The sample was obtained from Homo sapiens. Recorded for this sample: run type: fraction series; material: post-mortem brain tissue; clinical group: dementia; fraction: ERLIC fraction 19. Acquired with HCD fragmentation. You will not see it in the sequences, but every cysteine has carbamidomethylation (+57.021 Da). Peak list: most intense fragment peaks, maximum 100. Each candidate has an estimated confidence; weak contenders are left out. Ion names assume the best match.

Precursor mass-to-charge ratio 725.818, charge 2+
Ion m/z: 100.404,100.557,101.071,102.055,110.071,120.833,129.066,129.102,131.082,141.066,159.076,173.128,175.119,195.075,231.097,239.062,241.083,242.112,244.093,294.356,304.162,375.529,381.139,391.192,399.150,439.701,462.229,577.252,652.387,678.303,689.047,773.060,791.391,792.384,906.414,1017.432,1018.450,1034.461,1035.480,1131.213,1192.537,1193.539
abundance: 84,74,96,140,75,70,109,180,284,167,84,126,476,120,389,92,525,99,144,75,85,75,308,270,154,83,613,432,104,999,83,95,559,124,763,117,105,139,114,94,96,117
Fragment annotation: 175.119 [y1 +R], 304.162 [y2 +E], 391.192 [y3 +S], 462.229 [y4 +A], 577.252 [y5 +D], 678.303 [y6 +T], 791.391 [y7 +I], 906.414 [y8 +D], 1034.461 [y9 +Q], 1192.537 [y11 +GT], 241.083 [b2-H2O], 399.150 [b4-H2O], 102.055 [a1], 231.097 [a2], 131.082 [int GT-CO], 141.066 [int GT-H2O], 159.076 [int GT], 244.093 [int QD], 101.071 [Q immonium], 1193.539 [y11 isotope]
Proposed sequence: EQ[Deamidated]GTQDITDASER
ID confidence: 99%
Other possibilities: none found
Modified residues: deamidation on Q2
From protein: Neurocan core protein (NCAN, O14594)
Protein positions: 23-35
Observed mass: 1449.621 Da